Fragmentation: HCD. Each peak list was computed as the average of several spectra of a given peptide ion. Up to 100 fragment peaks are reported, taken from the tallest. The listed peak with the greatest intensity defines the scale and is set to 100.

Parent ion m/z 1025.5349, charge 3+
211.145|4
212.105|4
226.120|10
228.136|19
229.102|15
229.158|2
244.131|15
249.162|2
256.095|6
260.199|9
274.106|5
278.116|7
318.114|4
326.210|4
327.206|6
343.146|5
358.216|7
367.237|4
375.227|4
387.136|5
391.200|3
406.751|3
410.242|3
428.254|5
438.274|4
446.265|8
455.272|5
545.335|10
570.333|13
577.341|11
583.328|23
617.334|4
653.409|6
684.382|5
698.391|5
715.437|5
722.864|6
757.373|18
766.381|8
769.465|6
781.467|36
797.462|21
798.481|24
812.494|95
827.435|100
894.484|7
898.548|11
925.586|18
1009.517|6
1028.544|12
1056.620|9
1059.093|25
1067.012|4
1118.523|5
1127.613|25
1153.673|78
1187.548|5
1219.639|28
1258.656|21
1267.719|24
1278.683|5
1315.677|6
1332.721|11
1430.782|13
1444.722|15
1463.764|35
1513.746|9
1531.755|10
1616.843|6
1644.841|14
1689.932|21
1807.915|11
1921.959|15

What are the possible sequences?
LNVTLTRDDVMGESLYNPMLPGIVADLK
Confidence: 99%

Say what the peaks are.
260.199: y2
375.227: y3
446.265: y4
545.335: y5
715.437: y7
812.494: y8
406.751: y8 2+
925.586: y9
1056.620: y10
1153.673: y11
577.341: y11 2+
1267.719: y12
1430.782: y13
228.136: b2
327.206: b3
428.254: b4
1028.544: b9
1127.613: b10
1258.656: b11
1315.677: b12
1444.722: b13
722.864: b13 2+
1531.755: b14
766.381: b14 2+
1644.841: b15
1807.915: b16
1921.959: b17
410.242: b4-H2O
781.467: b7-NH3
1513.746: b14-H2O
757.373: b14-H2O 2+
1067.012: b19-NH3 2+
1616.843: a15
211.145: int(LP)
212.105: int(NP)
229.102: int(PM)
256.095: int(GES-H2O)
274.106: int(GES)
278.116: int(YN)
318.114: int(MGE)
343.146: int(NPM)
367.237: int(PGIV)
391.200: int(LYN)
438.274: int(PGIVA)

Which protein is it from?
Arginine--tRNA ligase (argS, P11875), residues 246 to 273.

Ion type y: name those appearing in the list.
y2, y3, y4, y5, y7, y8, y9, y10, y11, y12 and y13.

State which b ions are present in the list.
b2, b3, b4, b9, b10, b11, b12, b13, b14, b15, b16 and b17.